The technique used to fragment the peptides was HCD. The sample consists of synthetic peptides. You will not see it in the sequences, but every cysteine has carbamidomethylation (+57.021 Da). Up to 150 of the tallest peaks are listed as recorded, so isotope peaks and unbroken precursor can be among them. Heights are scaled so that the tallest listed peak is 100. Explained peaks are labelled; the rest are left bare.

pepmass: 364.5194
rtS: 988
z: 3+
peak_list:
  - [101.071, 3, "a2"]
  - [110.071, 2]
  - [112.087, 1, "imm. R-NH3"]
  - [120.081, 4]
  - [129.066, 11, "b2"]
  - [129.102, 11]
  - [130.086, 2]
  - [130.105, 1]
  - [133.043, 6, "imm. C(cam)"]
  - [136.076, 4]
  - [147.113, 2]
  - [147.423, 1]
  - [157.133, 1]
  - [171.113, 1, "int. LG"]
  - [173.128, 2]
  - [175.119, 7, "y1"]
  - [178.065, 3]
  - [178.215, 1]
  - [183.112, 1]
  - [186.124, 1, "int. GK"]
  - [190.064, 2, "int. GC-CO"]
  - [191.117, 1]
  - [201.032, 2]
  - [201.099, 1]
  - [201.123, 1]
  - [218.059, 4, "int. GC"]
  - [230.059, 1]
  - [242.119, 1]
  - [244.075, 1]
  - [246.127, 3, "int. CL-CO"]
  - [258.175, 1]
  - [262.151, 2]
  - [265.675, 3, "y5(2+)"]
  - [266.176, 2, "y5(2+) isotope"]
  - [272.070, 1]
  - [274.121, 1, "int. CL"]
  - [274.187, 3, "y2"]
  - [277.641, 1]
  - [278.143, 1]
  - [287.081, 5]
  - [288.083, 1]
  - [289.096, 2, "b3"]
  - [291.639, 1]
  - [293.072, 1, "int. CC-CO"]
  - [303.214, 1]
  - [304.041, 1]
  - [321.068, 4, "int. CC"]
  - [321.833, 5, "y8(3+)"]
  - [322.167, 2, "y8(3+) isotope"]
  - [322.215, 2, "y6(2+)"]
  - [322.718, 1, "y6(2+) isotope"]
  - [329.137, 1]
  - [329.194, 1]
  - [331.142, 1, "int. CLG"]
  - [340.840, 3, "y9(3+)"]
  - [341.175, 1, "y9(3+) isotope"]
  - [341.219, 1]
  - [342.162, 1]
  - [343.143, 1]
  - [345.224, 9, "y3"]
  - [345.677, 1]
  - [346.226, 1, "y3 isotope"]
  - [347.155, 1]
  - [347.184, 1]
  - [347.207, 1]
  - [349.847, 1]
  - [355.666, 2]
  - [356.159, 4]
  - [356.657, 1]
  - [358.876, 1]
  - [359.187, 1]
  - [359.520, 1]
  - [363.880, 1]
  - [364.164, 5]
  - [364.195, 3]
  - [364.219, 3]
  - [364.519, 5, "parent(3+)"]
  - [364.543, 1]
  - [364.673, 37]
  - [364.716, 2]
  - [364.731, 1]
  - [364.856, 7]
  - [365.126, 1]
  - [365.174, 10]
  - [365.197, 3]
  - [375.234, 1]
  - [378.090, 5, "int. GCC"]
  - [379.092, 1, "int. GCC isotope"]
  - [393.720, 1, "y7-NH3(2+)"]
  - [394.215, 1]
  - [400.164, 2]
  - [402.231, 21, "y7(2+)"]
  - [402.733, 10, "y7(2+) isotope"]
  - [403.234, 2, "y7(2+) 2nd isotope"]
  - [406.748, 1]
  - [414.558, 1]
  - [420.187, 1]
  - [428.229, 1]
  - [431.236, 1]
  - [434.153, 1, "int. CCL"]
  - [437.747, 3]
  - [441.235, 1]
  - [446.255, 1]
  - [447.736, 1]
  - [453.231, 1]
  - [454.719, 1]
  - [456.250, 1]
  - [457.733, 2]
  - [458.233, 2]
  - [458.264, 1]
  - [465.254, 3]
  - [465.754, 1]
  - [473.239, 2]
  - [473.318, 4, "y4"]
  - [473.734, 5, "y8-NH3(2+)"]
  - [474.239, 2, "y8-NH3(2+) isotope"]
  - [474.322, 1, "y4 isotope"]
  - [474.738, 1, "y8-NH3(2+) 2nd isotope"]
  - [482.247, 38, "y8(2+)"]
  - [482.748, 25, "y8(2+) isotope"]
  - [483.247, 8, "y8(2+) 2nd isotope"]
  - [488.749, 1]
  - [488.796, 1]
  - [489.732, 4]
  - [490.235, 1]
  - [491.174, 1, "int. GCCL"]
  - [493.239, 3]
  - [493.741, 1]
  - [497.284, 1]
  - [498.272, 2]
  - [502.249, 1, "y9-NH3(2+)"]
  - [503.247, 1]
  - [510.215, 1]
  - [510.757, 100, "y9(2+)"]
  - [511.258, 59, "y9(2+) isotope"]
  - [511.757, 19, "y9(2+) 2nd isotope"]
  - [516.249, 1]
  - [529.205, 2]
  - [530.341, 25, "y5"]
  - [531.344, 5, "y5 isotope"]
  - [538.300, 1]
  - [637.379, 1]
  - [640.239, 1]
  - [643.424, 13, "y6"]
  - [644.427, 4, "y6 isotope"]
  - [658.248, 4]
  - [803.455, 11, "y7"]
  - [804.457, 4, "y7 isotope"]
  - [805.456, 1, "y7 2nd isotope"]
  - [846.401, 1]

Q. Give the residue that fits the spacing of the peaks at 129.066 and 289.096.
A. Delta = 160.030; match: cysteine (C) with carbamidomethylation (residue mass 160.031).

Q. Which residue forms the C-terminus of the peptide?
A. Arginine, R.

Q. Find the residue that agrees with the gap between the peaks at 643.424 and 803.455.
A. Gap 160.031: cysteine (C) with carbamidomethylation, residue mass 160.031.

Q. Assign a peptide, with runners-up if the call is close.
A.
1. AGCCLGKAVR 0.99